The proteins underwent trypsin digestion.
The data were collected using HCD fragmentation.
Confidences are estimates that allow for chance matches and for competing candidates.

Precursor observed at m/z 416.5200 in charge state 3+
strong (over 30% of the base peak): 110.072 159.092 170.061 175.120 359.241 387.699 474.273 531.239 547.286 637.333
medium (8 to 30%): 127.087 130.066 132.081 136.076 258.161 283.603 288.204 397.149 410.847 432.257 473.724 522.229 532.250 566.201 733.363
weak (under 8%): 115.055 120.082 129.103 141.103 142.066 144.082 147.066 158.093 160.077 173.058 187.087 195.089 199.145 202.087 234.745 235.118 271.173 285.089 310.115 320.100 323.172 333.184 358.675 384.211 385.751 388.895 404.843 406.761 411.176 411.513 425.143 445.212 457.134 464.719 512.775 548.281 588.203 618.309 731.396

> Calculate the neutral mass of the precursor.
1246.538 Da, where the mass equals 3 times (m/z − 1.00728).

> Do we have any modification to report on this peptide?
The answer is no.

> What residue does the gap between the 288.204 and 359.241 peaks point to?
The gap comes to 71.037. The residue that fits is alanine (A), residue mass 71.037.

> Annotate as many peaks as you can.
immonium H 110.072, immonium Y 136.076, y1-NH3+ 158.093, immonium W 159.092, internal DG 173.058, y1+ 175.120, y2+ 288.204, internal GDH 310.115, y3+ 359.241, y6++ 387.699, precursor-NH3+++ 410.847, internal DGDH 425.143, y7++ 445.212, y8-H2O++ 464.719, y8++ 473.724, y4+ 474.273, y9-H2O++ 522.229, y9++ 531.239, y5+ 637.333

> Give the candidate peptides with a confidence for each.
WDGDHYDALR, 99%